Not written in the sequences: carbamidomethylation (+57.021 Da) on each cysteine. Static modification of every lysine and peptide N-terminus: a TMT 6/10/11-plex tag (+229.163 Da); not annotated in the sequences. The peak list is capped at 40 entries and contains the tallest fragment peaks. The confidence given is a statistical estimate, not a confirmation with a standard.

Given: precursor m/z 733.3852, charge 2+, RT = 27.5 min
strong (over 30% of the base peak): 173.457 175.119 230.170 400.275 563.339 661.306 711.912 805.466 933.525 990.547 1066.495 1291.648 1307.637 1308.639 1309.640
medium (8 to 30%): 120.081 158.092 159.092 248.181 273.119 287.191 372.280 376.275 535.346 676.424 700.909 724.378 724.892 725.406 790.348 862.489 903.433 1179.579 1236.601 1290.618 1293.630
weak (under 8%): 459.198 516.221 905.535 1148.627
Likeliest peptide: GLYLEGAGWDR (0.99)
PTMs: only the fixed ones | Monoisotopic mass: 1464.7564 Da | Precursor mass error: -0.4 ppm | Matched intensity: 64% | Bond coverage: 9 of 10 | From protein: Dynein axonemal heavy chain 2 (DNAH2, Q9P225) | Position in protein: 4333-4343 | Precursor neutral mass: 1464.756 Da | Residues the ladder does not order: W9-D10
Explained peaks: 175.119 [y1]; 661.306 [y6]; 230.170 [tag ion]; 1291.648 [b10]; 805.466 [b5]; 990.547 [b8]; 563.339 [b3]; 1066.495 [y9]; 933.525 [b7]; 400.275 [b2]; 676.424 [b4]; 159.092 [Imm-W]; 903.433 [y8]; 862.489 [b6]; 287.191 [b1]; 372.280 [a2]; 790.348 [y7]; 1179.579 [y10]; 273.119 [y2-NH3]; 724.378 [prec-H2O^2]; 535.346 [a3]; 158.092 [y1-NH3]; 516.221 [y4-NH3]; 459.198 [y3-NH3]; 905.535 [a7]

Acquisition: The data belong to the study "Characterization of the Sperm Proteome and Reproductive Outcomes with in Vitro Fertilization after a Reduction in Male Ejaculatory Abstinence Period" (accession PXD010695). The biological material was derived from Homo sapiens. Cleaved with trypsin. Fragmentation was carried out by HCD, with Orbitrap Fusion as the instrument.